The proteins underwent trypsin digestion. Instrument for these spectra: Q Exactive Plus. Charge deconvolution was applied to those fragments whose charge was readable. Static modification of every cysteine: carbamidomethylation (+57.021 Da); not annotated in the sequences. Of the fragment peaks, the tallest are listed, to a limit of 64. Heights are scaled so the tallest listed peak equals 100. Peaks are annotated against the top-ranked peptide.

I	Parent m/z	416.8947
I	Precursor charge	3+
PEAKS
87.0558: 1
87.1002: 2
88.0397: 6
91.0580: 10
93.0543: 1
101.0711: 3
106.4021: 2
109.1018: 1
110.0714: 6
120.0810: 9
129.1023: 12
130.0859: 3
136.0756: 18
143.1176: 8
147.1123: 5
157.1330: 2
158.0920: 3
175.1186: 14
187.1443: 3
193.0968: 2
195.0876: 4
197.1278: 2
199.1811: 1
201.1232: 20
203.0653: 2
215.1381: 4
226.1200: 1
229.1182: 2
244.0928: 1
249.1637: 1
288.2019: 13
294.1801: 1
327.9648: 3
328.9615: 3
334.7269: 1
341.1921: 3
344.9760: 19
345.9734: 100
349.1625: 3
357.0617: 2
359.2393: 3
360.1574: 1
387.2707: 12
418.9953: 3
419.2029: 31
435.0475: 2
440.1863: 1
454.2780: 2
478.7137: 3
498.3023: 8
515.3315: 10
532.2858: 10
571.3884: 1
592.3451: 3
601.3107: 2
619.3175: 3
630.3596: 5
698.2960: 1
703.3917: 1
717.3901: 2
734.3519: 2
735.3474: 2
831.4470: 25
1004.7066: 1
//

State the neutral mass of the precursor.
It is 1247.662 Da, since (m/z − 1.00728) × 3 gives that value.

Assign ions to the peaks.
ion	m/z
y1	175.1186
y2	288.2019
y3	387.2707
y4	515.3315
y5	630.3596
y6	717.3901
b3	419.2029
b4	532.2858
b5	619.3175
b6	734.3519
y1-NH3	158.0920
y4-NH3	498.3023
b5-H2O	601.3107
Imm-D	88.0397
Imm-Q	101.0711
Imm-F	120.0810

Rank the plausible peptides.
1) RFDISDQVIR | 0.99

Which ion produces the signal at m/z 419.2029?
m/z: 419.2029 | Ion: b3 | Description: the first 3 residues (RFD), charge 1+

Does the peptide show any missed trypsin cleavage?
Missed cleavage count: 1; located after R1.

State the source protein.
Periplasmic chaperone for outer membrane proteins Skp (SAMN05444388_101223, A0A1M5G3C1), residues 160 to 169 (shared; other genes: 1).

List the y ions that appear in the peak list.
y1, y2, y3, y4, y5 and y6.